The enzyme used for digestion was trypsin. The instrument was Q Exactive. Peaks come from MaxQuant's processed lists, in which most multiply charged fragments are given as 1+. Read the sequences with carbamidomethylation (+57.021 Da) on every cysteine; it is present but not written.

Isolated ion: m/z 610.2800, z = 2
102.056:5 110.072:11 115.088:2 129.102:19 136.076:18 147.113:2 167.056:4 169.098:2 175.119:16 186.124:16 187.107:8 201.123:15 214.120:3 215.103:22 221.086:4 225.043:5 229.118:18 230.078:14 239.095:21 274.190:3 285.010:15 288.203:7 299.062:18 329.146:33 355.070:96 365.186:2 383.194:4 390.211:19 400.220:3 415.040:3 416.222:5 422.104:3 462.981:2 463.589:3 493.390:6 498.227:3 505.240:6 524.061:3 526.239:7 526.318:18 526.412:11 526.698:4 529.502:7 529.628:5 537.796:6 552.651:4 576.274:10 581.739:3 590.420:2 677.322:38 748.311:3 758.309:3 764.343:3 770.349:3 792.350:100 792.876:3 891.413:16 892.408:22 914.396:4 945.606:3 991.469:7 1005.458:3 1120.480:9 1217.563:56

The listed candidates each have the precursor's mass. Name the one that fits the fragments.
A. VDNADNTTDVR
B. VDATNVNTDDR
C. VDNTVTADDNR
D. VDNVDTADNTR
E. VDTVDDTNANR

Best fit: D

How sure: 99%
Fragment annotation: y1 at 175.119; a2 at 187.107; b2 at 215.103; b3 at 329.146; y3 at 390.211; y4 at 505.240; y5 at 576.274; y6 at 677.322; y7 at 792.350; y8 at 891.413; y9 at 1005.458; y10 at 1120.480